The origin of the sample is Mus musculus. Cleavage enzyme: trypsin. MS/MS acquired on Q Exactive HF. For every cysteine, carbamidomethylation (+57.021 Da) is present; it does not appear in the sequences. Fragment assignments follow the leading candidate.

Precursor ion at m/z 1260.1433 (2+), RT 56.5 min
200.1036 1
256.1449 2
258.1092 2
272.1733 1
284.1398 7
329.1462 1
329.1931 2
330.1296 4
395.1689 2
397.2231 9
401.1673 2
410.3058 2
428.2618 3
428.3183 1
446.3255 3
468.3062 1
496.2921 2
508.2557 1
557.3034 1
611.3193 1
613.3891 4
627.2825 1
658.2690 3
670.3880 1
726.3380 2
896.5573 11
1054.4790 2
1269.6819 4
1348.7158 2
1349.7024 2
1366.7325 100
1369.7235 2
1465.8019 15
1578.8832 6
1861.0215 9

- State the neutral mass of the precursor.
  It comes to 2518.272 Da, via (m/z − 1.00728) × 2.

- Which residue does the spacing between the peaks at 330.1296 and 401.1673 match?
  The step is 71.0377; alanine (A) has residue mass 71.0371 and matches it.

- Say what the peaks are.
  272.17: y2; 329.19: y3; 428.26: y4; 557.30: y5; 670.39: y6; 896.56: y8; 1269.68: y12; 1366.73: y13; 1465.80: y14; 1578.88: y15; 330.13: b3; 401.17: b4; 658.27: b6; 1054.48: b9; 1348.72: y13-H2O; 1349.70: y13-NH3; 200.10: internal AQ; 256.14: internal PW-CO; 258.11: internal QE; 284.14: internal PW; 329.15: internal AQE; 397.22: internal PWL; 496.29: internal PWLV

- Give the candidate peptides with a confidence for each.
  {"DDVAQEPWLVPGSNDLLLEVGPR": "99%"}

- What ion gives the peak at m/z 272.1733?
  m/z 272.1733, ion y2, the last 2 residues (PR), charge 1+.

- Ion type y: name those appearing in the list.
  y2, y3, y4, y5, y6, y8, y12, y13, y14 and y15.